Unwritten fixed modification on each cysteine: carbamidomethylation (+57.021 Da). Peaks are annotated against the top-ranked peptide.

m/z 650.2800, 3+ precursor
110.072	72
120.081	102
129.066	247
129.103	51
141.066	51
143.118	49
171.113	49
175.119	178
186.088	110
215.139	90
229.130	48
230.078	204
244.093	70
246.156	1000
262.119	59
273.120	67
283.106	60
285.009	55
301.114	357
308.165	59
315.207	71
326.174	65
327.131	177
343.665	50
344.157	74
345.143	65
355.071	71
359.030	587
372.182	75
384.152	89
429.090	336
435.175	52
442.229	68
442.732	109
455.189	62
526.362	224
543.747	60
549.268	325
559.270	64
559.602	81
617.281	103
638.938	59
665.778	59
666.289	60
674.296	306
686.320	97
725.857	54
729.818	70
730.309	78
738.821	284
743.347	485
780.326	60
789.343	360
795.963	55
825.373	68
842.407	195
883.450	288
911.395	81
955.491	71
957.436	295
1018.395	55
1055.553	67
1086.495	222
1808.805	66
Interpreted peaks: 175.12 (y1+ +R), 246.16 (y2+ +A), 549.27 (y5+ +STD), 686.32 (y6+ +H), 343.67 (y6++), 743.35 (y7+ +G), 372.18 (y7++), 842.41 (y8+ +V), 957.44 (y9+ +D), 1086.50 (y10+ +E), 543.75 (y10++), 617.28 (y11++ +F), 674.30 (y12++ +N), 738.82 (y13++ +E), 789.34 (y14++ +T), 129.07 (b2+ +AG), 186.09 (b3+ +G), 301.11 (b4+ +D), 229.13 (y2-NH3+), 344.16 (y3-NH3+), 825.37 (y8-NH3+), 665.78 (y12-NH3++), 729.82 (y13-H2O++), 730.31 (y13-NH3++), 780.33 (y14-H2O++), 283.11 (b4-H2O+), 455.19 (b6-H2O+), 273.12 (a4+), 230.08 (GGD internal), 244.09 (EN internal), 262.12 (NF internal), 327.13 (TEN-H2O internal), 345.14 (TEN internal), 110.07 (immonium H), 120.08 (immonium F)
Proposed peptide: AGGDATENFEDVGHSTDAR
ID confidence: firm
PTMs: none; Formula: C78H117N25O34; Theoretical neutral mass: 1947.8195 Da; Mass error: -0.7 ppm; Bond coverage: 15 of 18; Source protein: Cytochrome b5 (CYB5A, P00167); Protein positions: 55-73; Taxon: Homo sapiens; Precursor neutral mass: 1947.818 Da; Stretches of unproven order: A1-G2, S15-D17

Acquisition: The sample material stems from Homo sapiens. Tandem mass spectra were obtained by HCD.